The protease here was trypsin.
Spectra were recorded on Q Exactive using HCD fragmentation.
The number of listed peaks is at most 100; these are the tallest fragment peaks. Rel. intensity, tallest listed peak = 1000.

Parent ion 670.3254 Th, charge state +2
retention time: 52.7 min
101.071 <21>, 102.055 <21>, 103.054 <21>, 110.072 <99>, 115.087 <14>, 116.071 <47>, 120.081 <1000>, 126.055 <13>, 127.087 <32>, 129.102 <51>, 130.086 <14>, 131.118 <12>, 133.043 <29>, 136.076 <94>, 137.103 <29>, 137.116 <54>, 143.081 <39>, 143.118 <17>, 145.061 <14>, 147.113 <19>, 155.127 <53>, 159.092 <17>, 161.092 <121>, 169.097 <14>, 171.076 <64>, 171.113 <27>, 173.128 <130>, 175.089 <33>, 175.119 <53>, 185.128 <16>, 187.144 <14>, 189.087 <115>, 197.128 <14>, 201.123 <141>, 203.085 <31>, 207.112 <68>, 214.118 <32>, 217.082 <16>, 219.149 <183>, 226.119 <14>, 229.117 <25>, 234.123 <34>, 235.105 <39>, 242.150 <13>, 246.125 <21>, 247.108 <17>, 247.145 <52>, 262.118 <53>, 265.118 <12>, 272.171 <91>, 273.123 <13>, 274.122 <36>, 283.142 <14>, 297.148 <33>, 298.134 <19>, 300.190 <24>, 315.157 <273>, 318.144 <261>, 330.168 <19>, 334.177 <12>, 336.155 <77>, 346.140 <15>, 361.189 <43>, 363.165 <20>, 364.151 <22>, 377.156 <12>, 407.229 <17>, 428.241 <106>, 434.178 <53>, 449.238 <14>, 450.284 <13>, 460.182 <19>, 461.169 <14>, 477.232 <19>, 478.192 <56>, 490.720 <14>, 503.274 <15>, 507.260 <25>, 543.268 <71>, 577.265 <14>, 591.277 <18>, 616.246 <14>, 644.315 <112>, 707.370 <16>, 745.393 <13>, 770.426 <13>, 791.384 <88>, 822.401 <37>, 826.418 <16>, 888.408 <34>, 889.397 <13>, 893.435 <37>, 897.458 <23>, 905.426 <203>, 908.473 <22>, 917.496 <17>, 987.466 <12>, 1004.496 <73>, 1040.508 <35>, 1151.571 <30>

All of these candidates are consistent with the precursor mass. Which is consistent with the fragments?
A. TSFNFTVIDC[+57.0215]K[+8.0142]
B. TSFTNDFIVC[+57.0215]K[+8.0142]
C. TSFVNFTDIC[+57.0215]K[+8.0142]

Select C (TSFVNFTDIC[+57.0215]K[+8.0142]). Per candidate, the matched b and y ions number 7 for A, 6 for B and 11 for C.

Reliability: secure
Fragment matches:
155.13  y1
315.16  y2
428.24  y3
543.27  y4
644.32  y5
791.38  y6
905.43  y7
1004.50  y8
1151.57  y9
189.09  b2
336.16  b3
137.12  y1-H2O
297.15  y2-H2O
298.13  y2-NH3
888.41  y7-NH3
987.47  y8-NH3
171.08  b2-H2O
318.14  b3-H2O
161.09  a2
201.12  int(DI-CO)
207.11  int(SF-CO)
214.12  int(VN)
217.08  int(TD)
219.15  int(FV-CO)
229.12  int(DI)
234.12  int(NF-CO)
235.11  int(SF)
246.13  int(IC[+57.0215]-CO)
247.15  int(FV)
262.12  int(NF)
274.12  int(IC[+57.0215])
330.17  int(TDI)
334.18  int(SFV)
346.14  int(FTD-H2O)
361.19  int(FVN)
363.17  int(NFT)
364.15  int(FTD)
477.23  int(FTDI)
478.19  int(NFTD)
120.08  immonium F
133.04  immonium C(cam)